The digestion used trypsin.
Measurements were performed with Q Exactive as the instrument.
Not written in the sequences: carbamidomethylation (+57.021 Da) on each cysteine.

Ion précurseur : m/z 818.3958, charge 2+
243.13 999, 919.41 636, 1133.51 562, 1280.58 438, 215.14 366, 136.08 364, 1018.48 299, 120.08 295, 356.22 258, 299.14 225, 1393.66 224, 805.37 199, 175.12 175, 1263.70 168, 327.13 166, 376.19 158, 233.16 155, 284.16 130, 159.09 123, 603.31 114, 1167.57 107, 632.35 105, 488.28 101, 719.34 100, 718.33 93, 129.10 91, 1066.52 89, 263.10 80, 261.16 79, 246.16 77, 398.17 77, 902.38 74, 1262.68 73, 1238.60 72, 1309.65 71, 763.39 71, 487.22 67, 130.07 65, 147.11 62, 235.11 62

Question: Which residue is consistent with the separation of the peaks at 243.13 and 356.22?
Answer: Peak-to-peak difference 113.09; matches leucine or isoleucine (L/I), residue mass 113.08.

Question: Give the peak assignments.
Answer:
243.13: b2
919.41: y8
1133.51: y10
1280.58: y11
215.14: a2
1018.48: y9
120.08: Imm-F
356.22: b3
1393.66: y12
805.37: y7
175.12: y1
376.19: int LFD
233.16: int LF-CO
603.31: y5
488.28: y4
718.33: y6
263.10: int FD
261.16: int LF
246.16: y2
902.38: y8-NH3
235.11: int FD-CO

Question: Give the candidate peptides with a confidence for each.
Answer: IELFDVNSDDELAR
Probability: 99%

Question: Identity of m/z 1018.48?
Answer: The ion y9 accounts for m/z 1018.48: the last 9 residues (VNSDDELAR), charge 1+.

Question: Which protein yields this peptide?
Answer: SMC-Scp complex subunit ScpB (scpB, A0A3G8M4J9, Methylocystis rosea), residues 8 to 21.